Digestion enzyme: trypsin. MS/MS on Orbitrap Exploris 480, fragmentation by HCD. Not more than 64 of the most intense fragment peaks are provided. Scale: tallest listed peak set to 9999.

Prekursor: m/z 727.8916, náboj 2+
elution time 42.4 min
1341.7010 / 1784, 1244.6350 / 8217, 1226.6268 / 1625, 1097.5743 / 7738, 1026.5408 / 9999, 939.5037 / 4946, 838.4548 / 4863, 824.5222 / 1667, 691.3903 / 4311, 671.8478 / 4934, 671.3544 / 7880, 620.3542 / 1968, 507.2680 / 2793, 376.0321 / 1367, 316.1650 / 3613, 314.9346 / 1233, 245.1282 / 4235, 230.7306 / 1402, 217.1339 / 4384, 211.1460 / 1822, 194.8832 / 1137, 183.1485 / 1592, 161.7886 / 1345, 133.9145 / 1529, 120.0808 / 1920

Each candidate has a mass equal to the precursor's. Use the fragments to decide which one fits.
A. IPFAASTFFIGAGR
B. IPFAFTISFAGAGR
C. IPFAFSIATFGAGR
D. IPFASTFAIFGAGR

D.

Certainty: 0.99
Fragment matches: 507.2680 (y5), 620.3542 (y6), 691.3903 (y7), 838.4548 (y8), 939.5037 (y9), 1026.5408 (y10), 1097.5743 (y11), 1244.6350 (y12), 1341.7010 (y13), 671.3544 (y13++), 211.1460 (b2), 1226.6268 (y12-H2O), 183.1485 (a2), 217.1339 (PF-CO internal), 245.1282 (PF internal), 316.1650 (PFA internal), 120.0808 (imm(F))